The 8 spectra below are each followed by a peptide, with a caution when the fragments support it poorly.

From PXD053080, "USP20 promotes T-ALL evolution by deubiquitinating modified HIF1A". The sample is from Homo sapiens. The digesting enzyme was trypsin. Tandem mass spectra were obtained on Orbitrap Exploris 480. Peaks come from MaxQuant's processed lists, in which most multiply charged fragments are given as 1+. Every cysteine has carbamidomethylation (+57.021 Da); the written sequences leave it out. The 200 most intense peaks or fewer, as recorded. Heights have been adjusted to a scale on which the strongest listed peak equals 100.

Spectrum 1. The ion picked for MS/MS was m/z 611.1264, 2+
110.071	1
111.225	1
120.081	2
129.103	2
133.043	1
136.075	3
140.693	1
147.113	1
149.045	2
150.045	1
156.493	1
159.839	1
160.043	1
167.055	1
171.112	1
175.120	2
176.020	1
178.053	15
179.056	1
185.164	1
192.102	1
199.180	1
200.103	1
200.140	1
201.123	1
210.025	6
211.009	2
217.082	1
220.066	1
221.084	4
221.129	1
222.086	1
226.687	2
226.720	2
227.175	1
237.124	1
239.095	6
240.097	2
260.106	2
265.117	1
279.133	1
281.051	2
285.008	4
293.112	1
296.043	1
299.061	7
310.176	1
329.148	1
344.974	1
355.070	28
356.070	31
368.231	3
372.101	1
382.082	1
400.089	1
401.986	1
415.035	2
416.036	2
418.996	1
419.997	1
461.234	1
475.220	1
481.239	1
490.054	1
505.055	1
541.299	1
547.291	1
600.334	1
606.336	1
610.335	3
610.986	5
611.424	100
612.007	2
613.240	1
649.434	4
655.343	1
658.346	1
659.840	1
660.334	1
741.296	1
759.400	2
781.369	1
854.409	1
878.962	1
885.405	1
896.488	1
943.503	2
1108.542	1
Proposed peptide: unidentified

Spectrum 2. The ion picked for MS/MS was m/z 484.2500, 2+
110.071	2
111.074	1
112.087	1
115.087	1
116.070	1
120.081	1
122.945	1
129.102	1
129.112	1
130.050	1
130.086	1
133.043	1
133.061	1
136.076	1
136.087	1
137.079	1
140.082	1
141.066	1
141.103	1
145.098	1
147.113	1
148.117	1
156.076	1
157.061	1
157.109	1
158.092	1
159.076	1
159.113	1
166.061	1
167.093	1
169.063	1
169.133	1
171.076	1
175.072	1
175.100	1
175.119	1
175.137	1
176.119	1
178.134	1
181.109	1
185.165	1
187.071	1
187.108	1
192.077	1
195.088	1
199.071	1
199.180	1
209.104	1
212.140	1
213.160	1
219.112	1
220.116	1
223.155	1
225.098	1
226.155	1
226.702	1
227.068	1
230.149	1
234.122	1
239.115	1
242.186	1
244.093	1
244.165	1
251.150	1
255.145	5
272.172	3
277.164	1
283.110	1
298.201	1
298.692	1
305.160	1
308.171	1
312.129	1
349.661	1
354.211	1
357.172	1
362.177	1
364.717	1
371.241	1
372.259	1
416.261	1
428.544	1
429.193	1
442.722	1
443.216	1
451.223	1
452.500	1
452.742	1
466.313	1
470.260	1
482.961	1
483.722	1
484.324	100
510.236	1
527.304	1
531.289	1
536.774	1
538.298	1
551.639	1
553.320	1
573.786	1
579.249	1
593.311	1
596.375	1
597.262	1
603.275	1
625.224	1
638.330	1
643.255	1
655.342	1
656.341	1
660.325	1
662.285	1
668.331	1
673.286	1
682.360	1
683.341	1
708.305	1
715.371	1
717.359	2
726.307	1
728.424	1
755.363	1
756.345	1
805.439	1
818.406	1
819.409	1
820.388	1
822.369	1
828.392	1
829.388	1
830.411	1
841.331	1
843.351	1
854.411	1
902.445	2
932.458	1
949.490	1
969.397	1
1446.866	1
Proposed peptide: LHGELQDR (confidence 0.45)
Peak annotations: 110.071: imm(H); 111.074: imm(H) iso1; 112.087: imm(R-NH3); 129.112: imm(R); 157.109: y1-H2O; 158.092: y1-NH3; 175.119: y1; 219.112: b4^2; 223.155: a2; 251.150: b2; 308.171: b3; 531.289: y4; 660.325: y5; 717.359: y6; 854.411: y7

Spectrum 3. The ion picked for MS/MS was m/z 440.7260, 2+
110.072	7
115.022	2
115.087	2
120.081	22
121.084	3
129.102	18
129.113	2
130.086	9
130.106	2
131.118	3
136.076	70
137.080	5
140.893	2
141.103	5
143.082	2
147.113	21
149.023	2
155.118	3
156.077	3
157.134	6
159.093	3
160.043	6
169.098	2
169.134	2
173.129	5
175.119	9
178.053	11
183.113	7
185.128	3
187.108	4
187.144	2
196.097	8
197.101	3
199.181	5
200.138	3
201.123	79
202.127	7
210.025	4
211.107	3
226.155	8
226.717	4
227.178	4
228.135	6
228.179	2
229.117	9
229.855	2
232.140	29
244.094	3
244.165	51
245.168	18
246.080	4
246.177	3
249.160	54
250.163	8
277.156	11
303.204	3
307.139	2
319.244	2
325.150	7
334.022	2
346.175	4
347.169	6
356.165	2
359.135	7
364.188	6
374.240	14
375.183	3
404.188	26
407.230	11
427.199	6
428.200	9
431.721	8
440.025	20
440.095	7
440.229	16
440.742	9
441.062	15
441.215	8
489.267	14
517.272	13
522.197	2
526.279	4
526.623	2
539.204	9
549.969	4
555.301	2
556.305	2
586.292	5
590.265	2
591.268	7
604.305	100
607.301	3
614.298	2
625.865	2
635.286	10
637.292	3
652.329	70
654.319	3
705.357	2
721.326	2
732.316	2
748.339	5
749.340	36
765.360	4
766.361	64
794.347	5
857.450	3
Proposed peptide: DLYDAGVK (confidence 0.85)
Peak annotations: 129.102: y1-H2O; 130.086: y1-NH3; 130.106: y1-H2O iso1; 136.076: imm(Y); 137.080: imm(Y) iso1; 147.113: y1; 201.123: a2; 202.127: a2 iso1; 211.107: b2-H2O; 228.135: int(AGV); 229.117: b2; 244.094: int(DAG); 303.204: y3; 364.188: a3; 374.240: y4; 431.721: parent-H2O^2; 489.267: y5; 652.329: y6

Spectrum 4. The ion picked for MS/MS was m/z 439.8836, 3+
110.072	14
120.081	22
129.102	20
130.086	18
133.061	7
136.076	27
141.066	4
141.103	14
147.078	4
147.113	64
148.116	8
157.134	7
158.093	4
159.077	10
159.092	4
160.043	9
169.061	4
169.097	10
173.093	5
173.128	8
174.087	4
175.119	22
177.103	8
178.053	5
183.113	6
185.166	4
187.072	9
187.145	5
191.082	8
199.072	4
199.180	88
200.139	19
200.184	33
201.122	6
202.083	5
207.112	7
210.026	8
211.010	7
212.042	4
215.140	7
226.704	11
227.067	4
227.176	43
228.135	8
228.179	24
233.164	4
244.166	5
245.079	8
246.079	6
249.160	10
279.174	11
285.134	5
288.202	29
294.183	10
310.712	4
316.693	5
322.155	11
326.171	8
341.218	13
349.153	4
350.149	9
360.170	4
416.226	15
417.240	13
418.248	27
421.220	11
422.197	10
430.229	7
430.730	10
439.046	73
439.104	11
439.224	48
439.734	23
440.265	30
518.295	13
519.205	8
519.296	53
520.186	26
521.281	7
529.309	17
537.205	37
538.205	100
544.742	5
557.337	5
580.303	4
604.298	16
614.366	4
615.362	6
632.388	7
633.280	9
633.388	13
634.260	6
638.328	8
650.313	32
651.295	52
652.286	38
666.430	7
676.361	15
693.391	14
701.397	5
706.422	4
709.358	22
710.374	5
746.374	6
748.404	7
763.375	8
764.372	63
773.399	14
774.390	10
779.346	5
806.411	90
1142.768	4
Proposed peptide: HFNSMSGPATLR (confidence 0.50)
Peak annotations: 110.072: imm(H); 120.081: imm(F); 158.093: y1-NH3; 175.119: y1; 279.174: y5^2; 285.134: b2; 288.202: y2; 557.337: y5; 614.366: y6; 701.397: y7

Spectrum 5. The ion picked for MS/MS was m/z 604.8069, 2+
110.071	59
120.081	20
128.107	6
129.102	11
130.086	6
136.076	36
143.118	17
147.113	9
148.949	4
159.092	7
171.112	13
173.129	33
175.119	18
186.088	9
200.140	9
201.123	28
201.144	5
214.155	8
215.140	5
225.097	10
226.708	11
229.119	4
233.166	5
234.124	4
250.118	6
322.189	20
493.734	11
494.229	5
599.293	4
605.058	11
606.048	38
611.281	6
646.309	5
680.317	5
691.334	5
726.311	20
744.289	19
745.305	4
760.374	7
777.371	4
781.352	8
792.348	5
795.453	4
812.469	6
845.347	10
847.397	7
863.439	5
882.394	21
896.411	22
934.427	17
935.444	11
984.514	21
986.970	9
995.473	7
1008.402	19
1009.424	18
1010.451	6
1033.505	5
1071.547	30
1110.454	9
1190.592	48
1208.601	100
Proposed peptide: HSGDYFTLLR (confidence 0.70)
Peak annotations: 110.071: imm(H); 120.081: imm(F); 136.076: imm(Y); 175.119: y1; 225.097: b2; 812.469: y6; 984.514: y8; 1071.547: y9; 1208.601: parent

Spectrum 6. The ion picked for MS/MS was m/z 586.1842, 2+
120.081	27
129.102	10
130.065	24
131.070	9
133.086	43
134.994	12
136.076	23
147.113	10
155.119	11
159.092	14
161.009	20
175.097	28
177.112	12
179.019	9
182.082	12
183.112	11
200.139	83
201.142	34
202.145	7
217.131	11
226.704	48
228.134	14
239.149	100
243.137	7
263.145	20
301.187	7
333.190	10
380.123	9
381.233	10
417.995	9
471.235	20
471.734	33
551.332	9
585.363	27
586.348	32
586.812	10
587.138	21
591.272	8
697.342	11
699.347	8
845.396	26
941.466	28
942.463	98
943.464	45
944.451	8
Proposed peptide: not identified

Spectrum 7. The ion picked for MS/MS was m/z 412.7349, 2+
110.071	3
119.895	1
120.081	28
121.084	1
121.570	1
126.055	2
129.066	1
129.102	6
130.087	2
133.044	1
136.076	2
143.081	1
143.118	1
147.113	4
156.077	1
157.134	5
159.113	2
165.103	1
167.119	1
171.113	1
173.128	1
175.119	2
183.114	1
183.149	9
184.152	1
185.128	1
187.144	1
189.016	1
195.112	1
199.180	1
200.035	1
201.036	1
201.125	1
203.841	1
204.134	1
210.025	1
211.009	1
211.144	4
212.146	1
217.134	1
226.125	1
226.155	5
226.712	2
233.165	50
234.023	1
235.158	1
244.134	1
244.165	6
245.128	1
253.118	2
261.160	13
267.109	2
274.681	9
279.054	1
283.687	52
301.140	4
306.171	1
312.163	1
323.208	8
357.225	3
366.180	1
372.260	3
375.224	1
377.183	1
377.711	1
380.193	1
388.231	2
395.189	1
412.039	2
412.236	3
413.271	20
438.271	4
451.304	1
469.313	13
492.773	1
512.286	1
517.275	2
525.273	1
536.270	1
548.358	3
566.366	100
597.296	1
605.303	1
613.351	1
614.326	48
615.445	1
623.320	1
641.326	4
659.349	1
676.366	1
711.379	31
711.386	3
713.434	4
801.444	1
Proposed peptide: LPPEVNR (confidence 0.75)
Peak annotations: 175.119: y1; 183.149: a2; 184.152: a2 iso1; 211.144: b2; 212.146: b2 iso1; 388.231: y3; 517.275: y4; 597.296: y5-NH3; 614.326: y5; 711.379: y6

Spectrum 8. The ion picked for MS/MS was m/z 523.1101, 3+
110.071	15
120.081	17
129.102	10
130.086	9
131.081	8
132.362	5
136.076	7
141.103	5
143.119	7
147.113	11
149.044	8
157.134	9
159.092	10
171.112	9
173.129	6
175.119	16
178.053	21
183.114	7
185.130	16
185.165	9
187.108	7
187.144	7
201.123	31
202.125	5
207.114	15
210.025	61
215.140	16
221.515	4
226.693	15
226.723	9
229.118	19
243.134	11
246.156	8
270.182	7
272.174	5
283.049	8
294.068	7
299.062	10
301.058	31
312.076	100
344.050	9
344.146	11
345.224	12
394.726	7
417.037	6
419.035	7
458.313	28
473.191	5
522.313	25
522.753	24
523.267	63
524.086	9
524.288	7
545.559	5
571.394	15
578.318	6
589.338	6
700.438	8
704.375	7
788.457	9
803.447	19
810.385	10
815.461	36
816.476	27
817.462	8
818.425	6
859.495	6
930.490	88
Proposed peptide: none found